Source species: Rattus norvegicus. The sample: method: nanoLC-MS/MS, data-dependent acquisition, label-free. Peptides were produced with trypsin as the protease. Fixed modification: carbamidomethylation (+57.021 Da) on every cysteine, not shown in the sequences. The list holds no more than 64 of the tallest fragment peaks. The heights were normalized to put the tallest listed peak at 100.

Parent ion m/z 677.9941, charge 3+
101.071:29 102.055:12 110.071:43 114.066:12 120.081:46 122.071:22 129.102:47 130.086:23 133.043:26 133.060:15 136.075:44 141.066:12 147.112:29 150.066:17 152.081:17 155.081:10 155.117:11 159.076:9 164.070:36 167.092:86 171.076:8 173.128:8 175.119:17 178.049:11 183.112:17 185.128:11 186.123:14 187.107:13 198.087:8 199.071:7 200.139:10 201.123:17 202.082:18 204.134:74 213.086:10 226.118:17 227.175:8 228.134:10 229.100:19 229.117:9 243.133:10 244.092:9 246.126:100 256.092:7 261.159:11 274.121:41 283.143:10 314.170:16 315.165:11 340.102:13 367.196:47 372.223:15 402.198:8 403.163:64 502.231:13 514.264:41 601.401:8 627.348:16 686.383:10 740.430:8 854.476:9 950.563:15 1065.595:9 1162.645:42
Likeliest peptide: CLEVTGTDQSSNLIFYGK
ID confidence: 0.99
Calculated monoisotopic mass: 2030.9619 Da | Precursor mass error: -0.7 ppm | Backbone bonds with an ion: 10 of 17 | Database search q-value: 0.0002 | Protein match: LY6/PLAUR domain containing 8 like 2 (Lypd8l2, D3ZFP5) | Organism: Rattus norvegicus | Measured neutral mass: 2030.960 Da | Order not shown by the fragments: C1-L2, T5-S11
Fragment assignments:
101.071 29 immonium Q
102.055 12 immonium E
110.071 43 none
114.066 12 none
120.081 46 immonium F
122.071 22 none
129.102 47 y1-H2O
130.086 23 y1-NH3
133.043 26 a1
133.060 15 none
136.075 44 immonium Y
141.066 12 int TG-H2O
147.112 29 y1
150.066 17 none
152.081 17 none
155.081 10 none
155.117 11 none
159.076 9 int TG
164.070 36 none
167.092 86 none
171.076 8 none
173.128 8 int VT-CO
175.119 17 none
178.049 11 none
183.112 17 int VT-H2O
185.128 11 none
186.123 14 y2-H2O
187.107 13 y2-NH3
198.087 8 none
199.071 7 none
200.139 10 int NL-CO
201.123 17 int VT
202.082 18 int SN
204.134 74 y2
213.086 10 none
226.118 17 none
227.175 8 int LI
228.134 10 int NL
229.100 19 none
229.117 9 int EV
243.133 10 int LE
244.092 9 int DQ
246.126 100 a2
256.092 7 none
261.159 11 int IF
274.121 41 b2
283.143 10 none
314.170 16 none
315.165 11 int SNL
340.102 13 none
367.196 47 y3
372.223 15 none
402.198 8 int SSNL
403.163 64 b3
502.231 13 b4
514.264 41 y4
601.401 8 none
627.348 16 y5
686.383 10 none
740.430 8 y6
854.476 9 y7
950.563 15 none
1065.595 9 none
1162.645 42 none